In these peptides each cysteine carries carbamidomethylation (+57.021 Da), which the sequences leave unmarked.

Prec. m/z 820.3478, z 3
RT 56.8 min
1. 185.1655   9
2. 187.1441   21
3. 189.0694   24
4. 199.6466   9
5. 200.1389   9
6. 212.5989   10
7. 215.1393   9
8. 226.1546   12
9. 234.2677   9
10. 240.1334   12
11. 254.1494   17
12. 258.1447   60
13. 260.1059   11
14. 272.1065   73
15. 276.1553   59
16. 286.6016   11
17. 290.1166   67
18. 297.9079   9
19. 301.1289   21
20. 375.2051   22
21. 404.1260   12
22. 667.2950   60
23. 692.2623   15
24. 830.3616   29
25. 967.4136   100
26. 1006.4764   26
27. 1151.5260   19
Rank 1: MGTIVCQDCNEAIHYFEDEK [highly likely]
Mods: only the fixed ones; Chemical formula: C103H155N27O37S3; Monoisotopic mass: 2458.0239 Da; Error: -1.0 ppm; Share of listed intensity explained: 77%; Backbone bonds with an ion: 7 of 19; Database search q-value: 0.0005
Ion assignments: 276.1553 y2+, 667.2950 y5+, 830.3616 y6+, 967.4136 y7+, 1151.5260 y9+, 189.0694 b2+, 290.1166 b3+, 258.1447 y2-H2O+, 272.1065 b3-H2O+, 187.1441 int(TI-CO), 215.1393 int(TI), 260.1059 int(VC), 301.1289 int(HY), 404.1260 int(CQD)

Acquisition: The sample: organism: Bacillus sp. Digestion of the proteins employed trypsin.